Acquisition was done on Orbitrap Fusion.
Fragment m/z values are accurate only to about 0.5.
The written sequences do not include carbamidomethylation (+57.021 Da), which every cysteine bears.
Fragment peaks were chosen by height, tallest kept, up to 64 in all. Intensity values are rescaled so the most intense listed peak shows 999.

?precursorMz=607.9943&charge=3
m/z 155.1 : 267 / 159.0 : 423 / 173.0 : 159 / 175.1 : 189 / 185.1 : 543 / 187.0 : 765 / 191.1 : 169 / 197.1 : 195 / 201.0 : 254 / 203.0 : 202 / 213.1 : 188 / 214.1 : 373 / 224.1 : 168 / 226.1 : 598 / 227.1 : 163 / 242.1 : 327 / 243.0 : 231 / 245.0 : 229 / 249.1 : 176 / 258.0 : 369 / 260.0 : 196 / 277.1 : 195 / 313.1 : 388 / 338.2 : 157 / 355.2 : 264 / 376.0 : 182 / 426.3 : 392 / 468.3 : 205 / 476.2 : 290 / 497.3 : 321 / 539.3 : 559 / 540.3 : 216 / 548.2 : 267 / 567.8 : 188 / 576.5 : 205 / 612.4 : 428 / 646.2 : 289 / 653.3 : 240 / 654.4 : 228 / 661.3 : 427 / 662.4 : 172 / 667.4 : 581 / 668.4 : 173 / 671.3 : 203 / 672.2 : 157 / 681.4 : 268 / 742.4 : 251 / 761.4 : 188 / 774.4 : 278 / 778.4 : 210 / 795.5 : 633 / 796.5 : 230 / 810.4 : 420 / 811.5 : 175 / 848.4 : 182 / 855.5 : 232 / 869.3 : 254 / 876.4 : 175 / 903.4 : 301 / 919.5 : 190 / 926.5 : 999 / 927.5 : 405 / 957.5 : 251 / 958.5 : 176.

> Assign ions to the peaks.
185.1,y1
214.1,a2
224.1,b2-H2O
242.1,b2
313.1,y2
338.2,b3-NH3
355.2,b3
426.3,y3
468.3,b4-H2O
539.3,y4
540.3,y4 isotope
576.5,y9^2+
653.3,b6-H2O
667.4,y5
668.4,y5 isotope
671.3,b6
778.4,y6-NH3
795.5,y6
796.5,y6 isotope
810.4,b14-H2O^2+
926.5,y7
927.5,y7 isotope

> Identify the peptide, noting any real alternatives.
QLIMANPQMQQLIQR(+10), 0.99

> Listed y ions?
y1, y2, y3, y4, y5, y6, y7 and y9.

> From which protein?
Ubiquilin-1 (UBQLN1, Q9UMX0), residues 207 to 221 (shared; other genes: 1).

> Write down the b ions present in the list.
b2, b3 and b6.